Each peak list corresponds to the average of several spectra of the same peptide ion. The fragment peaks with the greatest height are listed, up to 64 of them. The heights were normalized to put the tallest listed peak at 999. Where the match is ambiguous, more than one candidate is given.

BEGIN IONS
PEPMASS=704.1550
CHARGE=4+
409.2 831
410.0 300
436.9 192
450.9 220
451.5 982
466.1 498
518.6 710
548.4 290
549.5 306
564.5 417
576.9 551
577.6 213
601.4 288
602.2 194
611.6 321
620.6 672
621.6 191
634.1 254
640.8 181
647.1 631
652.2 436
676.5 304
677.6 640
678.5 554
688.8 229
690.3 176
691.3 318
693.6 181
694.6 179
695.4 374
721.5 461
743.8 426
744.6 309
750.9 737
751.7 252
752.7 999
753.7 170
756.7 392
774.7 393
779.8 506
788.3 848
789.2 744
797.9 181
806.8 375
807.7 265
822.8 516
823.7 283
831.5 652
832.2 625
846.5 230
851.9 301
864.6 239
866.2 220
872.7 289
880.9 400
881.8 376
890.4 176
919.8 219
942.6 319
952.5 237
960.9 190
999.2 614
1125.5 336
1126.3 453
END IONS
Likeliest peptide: (itraq8)-GGGSLLTYVSANSTGDVLPIK(itraq8)R
Certainty: 0.99
Monoisotopic mass: 2812.5908 Da
Explained intensity: 24%
Protein's organism: Arabidopsis thaliana
Order not fixed by the main ion series: G1-S4, L6-T7, N12-S13, G15-V17, P19-R22
Fragment matches:
ion	m/z
y8++	601.4
b5	676.5
y11++	752.7
b13++	756.7
y12++	788.3
b14-H2O++	797.9
b14++	806.8
y13++	831.5
y14++	880.9
b7	890.4
b17++	942.6
b18++	999.2
y18++	1126.3

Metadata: Organism of origin: Arabidopsis thaliana. Fragmentation was done with CID. Fragment masses are of low resolution, good to about 0.5 m/z.